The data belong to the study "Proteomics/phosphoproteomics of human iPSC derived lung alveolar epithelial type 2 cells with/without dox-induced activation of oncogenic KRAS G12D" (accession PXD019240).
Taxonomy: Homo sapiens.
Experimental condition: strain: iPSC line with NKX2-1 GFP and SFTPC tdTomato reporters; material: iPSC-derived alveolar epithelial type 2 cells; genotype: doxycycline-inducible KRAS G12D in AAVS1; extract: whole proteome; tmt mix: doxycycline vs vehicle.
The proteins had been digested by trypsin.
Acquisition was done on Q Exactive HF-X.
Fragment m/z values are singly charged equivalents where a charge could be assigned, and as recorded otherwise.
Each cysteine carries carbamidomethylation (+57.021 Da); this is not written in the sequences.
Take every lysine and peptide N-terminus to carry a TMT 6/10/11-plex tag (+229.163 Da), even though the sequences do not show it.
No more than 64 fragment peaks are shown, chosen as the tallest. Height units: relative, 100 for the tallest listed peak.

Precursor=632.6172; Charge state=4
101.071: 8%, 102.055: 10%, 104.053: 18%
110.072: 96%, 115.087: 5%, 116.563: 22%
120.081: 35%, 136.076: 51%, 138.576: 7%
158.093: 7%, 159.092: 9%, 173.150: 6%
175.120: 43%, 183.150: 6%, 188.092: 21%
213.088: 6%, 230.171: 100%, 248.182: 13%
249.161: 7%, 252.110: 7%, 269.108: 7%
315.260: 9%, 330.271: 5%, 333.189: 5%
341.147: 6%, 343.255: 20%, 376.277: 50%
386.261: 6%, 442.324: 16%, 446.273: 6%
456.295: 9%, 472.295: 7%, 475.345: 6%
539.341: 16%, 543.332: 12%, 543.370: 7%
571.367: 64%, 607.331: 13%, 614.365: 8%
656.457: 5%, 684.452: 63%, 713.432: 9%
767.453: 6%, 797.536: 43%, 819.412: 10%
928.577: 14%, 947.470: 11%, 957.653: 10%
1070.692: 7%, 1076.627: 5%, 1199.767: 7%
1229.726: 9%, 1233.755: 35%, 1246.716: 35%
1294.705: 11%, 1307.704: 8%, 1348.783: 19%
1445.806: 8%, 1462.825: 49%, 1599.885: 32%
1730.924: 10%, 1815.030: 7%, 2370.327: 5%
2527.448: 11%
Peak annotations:
- 102.055: immonium E
- 104.053: immonium M
- 110.072: immonium H
- 136.076: immonium Y
- 158.093: y1-NH3+
- 175.120: y1+
- 230.171: cleaved tag
- 252.110: int HN
- 269.108: int MH
- 315.260: a1+
- 343.255: b1+
- 442.324: b2+
- 456.295: y4+
- 543.332: y5+
- 543.370: a3+
- 571.367: b3+
- 614.365: y6+
- 656.457: a4+
- 684.452: b4+
- 713.432: y7+
- 797.536: b5+
- 928.577: b6+
- 1070.692: y8+
- 1233.755: y9+
- 1294.705: b9+
- 1348.783: y10+
- 1445.806: y11-NH3+
- 1462.825: y11+
- 1599.885: y12+
- 1730.924: y13+
- 1815.030: b11+
- 2527.448: precursor+
Interpretation: LVELLMHNDYKVASPALR (99%)
Modifications: only the fixed ones | Precursor mass error: -0.0 ppm | Explained intensity: 68% | Bond coverage: 15 of 17 | Source protein: Importin subunit alpha-7 (KPNA6, O60684) | Residues: 299-316 | Taxon: Homo sapiens | Stretches of unproven order: P15-L17